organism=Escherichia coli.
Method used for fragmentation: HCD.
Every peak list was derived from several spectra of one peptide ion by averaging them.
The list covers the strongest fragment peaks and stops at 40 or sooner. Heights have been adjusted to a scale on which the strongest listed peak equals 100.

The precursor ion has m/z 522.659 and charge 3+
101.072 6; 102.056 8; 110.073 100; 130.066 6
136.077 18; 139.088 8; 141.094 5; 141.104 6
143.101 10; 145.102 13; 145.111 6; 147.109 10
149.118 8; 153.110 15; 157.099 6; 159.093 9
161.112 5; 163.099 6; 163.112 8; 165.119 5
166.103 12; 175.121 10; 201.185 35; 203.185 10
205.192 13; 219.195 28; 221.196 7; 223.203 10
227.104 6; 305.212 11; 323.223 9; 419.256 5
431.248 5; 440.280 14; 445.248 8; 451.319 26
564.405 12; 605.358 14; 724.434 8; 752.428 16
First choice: [iTRAQ8plex]-SGVGFHILK[iTRAQ8plex]
Assignment confidence: confident, 99%
Alternatives: none in contention
Elemental formula: C59[13C]14H120N18[15N]2O17; Monoisotopic mass: 1564.9551 Da; Intensity explained: 38%; Protein's organism: Escherichia coli; Residues whose order the peaks leave open: S1-G4
Assigned peaks: {"immonium H": 110.073, "tag ion": 305.212, "b(6)^2": 445.248, "y(1)": 451.319, "y(2)": 564.405, "b(4)": 605.358, "a(5)": 724.434, "b(5)": 752.428}